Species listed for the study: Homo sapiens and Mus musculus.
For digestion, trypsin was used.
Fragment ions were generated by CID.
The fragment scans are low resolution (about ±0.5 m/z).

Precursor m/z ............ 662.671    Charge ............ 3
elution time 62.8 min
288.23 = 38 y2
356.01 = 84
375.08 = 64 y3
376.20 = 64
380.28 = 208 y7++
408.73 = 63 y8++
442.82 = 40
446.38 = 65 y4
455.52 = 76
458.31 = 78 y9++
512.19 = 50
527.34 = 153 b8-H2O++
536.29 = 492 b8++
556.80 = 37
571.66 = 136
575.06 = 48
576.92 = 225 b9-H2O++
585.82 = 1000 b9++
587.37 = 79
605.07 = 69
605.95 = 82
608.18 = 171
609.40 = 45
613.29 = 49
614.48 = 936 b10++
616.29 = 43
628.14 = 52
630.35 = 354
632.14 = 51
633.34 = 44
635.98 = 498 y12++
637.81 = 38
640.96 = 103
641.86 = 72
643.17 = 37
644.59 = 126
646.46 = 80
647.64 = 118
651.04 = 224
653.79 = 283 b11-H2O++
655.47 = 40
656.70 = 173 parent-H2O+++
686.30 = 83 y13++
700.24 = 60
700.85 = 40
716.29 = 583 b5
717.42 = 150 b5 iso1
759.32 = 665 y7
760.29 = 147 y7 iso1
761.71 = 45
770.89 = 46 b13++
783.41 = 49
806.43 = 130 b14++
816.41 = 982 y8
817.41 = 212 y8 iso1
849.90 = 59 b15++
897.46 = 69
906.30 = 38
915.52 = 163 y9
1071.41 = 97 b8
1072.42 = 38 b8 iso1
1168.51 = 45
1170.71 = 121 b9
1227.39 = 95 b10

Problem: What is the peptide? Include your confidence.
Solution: [TMT6plex]-ADAQTPEEVGPSEASLR (99%)

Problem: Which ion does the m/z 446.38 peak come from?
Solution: The annotation at m/z 446.38 is y4, which stands for the last 4 residues (ASLR), charge 1+.